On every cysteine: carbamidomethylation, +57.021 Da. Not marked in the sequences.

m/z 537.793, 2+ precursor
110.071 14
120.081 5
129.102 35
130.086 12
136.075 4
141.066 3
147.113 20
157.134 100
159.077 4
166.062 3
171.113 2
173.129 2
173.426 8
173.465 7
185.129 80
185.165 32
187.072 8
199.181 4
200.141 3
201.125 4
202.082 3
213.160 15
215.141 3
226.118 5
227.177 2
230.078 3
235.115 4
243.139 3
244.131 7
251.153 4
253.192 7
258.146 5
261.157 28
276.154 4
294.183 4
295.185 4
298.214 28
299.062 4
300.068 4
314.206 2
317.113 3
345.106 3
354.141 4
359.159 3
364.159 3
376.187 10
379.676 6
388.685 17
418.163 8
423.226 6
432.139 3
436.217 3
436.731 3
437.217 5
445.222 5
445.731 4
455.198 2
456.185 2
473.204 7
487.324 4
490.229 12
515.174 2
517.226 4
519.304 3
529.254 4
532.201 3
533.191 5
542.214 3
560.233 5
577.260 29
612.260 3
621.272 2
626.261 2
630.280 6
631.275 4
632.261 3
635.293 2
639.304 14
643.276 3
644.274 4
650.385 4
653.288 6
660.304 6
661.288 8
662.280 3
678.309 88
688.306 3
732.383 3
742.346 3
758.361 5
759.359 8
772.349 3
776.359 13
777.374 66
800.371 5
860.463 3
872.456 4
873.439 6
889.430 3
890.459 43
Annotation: y1 (147.113), y2 (261.157), y3 (376.187), y4 (490.229), y5 (577.260), y6 (678.309), y7 (777.374), y8 (890.459), y8²⁺ (445.731), b2 (185.129), b3 (298.214), y1-H2O (129.102), y1-NH3 (130.086), y2-NH3 (244.131), y3-NH3 (359.159), y4-NH3 (473.204), y5-NH3 (560.233), y6-H2O (660.304), y6-NH3 (661.288), y7-H2O (759.359), y8-H2O (872.456), y8-NH3 (873.439), y8-H2O²⁺ (436.731), y8-NH3²⁺ (437.217), a2 (157.134), internal-VT-CO (173.129), internal-IV-CO (185.165), internal-II-CO (199.181), internal-VT (201.125), internal-SN (202.082), internal-IV (213.160), internal-II (227.177), internal-ND (230.078), internal-IVT (314.206), internal-SND (317.113)
Call: AIIVTSNDNK
Assignment confidence: 99%
Modifications: none
Molecular formula: C45H79N13O17
Theoretical neutral mass: 1073.5717 Da
Matched intensity: 70%
Source protein: Riboflavin biosynthesis protein RibD (ribD, D5RAX3)
Organism: Fusobacterium nucleatum

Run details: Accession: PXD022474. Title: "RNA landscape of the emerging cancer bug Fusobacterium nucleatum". Taxon: Fusobacterium nucleatum subsp. nucleatum ATCC 23726. Conditions of this sample: strain: ATCC 23726. The protease used was trypsin. Precursors were fragmented using HCD; instrument: Orbitrap Fusion.